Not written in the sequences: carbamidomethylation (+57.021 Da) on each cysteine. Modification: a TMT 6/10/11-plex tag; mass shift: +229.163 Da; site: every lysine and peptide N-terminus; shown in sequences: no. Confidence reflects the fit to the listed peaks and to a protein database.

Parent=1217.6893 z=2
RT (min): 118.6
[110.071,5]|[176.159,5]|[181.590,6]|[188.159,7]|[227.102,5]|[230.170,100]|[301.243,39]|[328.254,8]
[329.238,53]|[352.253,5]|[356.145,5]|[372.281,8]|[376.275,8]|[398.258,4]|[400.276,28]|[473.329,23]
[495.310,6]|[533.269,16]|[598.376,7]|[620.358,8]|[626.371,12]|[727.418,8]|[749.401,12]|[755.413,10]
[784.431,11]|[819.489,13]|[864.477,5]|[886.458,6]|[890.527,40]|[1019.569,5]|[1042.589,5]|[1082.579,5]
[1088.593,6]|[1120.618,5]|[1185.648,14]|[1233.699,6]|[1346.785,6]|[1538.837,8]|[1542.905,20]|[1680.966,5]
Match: unidentified

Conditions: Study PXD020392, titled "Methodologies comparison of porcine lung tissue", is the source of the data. Species of origin: Sus scrofa domesticus. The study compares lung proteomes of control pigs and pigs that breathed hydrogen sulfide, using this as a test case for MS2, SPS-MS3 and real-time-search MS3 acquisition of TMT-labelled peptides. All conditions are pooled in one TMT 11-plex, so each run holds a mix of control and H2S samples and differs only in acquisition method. Sample details: material: lung tissue; tmt mix: control and hydrogen sulfide inhalation lung samples; fraction: fraction 4. For digestion, trypsin was used. Data were collected with HCD fragmentation on Orbitrap Fusion Lumos.